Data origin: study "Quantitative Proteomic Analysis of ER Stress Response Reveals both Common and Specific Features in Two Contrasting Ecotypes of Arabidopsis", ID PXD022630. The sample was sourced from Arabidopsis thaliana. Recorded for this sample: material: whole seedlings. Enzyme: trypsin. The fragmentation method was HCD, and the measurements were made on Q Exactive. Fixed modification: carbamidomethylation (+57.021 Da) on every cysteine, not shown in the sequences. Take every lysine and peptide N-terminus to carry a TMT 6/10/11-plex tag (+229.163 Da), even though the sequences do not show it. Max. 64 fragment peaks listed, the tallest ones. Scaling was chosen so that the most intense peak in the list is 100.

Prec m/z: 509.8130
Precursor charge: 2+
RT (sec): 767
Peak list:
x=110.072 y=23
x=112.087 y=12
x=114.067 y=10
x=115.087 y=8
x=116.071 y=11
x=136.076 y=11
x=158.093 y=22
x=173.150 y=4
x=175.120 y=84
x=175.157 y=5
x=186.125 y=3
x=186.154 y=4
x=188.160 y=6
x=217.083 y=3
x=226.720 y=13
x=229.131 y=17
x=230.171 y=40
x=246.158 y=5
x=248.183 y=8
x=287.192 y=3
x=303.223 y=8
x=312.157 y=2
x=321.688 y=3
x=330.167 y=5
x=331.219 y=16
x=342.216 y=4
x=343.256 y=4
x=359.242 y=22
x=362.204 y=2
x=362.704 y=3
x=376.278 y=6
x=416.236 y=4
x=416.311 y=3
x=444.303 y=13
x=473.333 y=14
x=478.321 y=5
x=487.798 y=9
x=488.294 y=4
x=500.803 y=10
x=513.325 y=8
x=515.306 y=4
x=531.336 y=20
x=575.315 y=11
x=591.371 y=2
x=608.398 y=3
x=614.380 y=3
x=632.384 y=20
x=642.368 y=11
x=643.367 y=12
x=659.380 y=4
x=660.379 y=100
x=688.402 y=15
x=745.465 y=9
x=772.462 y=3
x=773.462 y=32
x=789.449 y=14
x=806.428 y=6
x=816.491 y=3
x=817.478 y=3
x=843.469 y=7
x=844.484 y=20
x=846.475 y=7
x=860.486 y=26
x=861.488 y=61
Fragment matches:
175.120 → y1
246.158 → y2
359.242 → y3
575.315 → y5
688.402 → y6
331.219 → b1
444.303 → b2
531.336 → b3
660.379 → b4
773.462 → b5
158.093 → y1-NH3
229.131 → y2-NH3
342.216 → y3-NH3
513.325 → b3-H2O
642.368 → b4-H2O
303.223 → a1
416.311 → a2
632.384 → a4
745.465 → a5
500.803 → precursor-H2O^2+
217.083 → SE internal
312.157 → LSE-H2O internal
330.167 → LSE internal
112.087 → imm(R-NH3)
230.171 → intact tag
Best hit: TLSEIAR - very high, 99%
Formula: C41[13C]4H80N11[15N]O14
Theoretical neutral mass: 1017.6021 Da
Error: +9.1 ppm
Matched intensity: 59%
Backbone bonds with an ion: 6 of 6
Measured neutral mass: 1017.611 Da